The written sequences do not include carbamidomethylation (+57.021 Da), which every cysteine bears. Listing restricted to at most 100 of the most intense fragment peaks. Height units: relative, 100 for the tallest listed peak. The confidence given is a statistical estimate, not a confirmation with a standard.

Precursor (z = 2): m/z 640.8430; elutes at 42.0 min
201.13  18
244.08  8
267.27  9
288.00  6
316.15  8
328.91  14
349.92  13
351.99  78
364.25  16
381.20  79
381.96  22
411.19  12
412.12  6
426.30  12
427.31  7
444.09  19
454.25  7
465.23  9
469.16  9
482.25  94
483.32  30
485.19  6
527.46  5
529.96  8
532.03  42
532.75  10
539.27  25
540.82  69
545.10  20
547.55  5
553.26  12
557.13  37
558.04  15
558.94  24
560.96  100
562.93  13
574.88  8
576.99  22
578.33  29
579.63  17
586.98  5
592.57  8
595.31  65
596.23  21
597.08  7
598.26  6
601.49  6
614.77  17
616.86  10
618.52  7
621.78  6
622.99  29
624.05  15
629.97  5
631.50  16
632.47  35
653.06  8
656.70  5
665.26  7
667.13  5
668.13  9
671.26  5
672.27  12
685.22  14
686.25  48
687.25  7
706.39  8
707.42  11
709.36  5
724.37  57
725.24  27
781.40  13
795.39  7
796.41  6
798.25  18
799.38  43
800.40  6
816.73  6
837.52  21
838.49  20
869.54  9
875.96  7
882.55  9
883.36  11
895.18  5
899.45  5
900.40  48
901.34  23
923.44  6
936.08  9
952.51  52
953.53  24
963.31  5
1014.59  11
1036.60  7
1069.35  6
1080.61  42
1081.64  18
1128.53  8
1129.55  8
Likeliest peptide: SLDLQQNEISK(+6.02)
Confidence in the match: 99%
Modified residues: a heavy SILAC label on K11 | Theoretical neutral mass: 1279.6715 Da | Precursor error: -0.1 ppm | Backbone bonds with an ion: 6 of 10 | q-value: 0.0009 | Measured neutral mass: 1279.671 Da | Order not shown by the fragments: S1-L2, L4-Q5, E8-S10
Identified fragments:
b2: 201.13
b3: 316.15
b4-H2O: 411.19
y4-NH3: 465.23
y4: 482.25
y4+i: 483.32
b5-H2O: 539.27
y9(2+): 540.82
b5: 557.13
b5+i: 558.04
y5-H2O: 578.33
b6: 685.22
y6-H2O: 706.39
y6: 724.37
y6+i: 725.24
b7-H2O: 781.40
b7: 799.38
b7+i: 800.40
y9: 1080.61
y9+i: 1081.64
b10: 1128.53

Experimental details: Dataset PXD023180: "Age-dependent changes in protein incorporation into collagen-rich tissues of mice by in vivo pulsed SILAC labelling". Species sampled: Mus musculus. Recorded for this sample: treatment: pulsed SILAC heavy lysine diet. Proteins were subjected to digestion with trypsin. Fragmented by CID. Fragment masses are of low resolution, good to about 0.5 m/z.